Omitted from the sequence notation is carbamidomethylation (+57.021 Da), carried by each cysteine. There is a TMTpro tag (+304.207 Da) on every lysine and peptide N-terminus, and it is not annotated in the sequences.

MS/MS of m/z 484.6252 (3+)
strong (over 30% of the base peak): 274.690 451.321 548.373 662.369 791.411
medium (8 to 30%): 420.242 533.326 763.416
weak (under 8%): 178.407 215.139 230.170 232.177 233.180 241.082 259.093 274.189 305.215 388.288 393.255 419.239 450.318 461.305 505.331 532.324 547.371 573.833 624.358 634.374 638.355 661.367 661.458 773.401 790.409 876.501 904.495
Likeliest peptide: DLEELPK
Conf.: highly likely, 95%
Also possible: none in contention
Modified residues: only the fixed ones | Theoretical neutral mass: 1450.8528 Da | Error: +0.6 ppm | Matched intensity: 92% | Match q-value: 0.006 | Taxon: Homo sapiens | Neutral mass: 1450.854 Da | Residues whose order the peaks leave open: none
Matched peaks: internal-EE-H2O (241.082) | internal-EE (259.093) | y2^2+ (274.690) | whole tag (305.215) | b1 (420.242) | y1 (451.321) | a2 (505.331) | b2 (533.326) | y2 (548.373) | a3 (634.374) | y3 (661.458) | b3 (662.369) | a4 (763.416) | b4-H2O (773.401) | b4 (791.411) | a5 (876.501) | b5 (904.495)

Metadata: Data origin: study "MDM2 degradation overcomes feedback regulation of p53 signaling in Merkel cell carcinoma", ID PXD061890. Species: Homo sapiens. Proteins were cut into peptides with trypsin. Note that the data were acquired on Orbitrap Fusion Lumos with HCD fragmentation.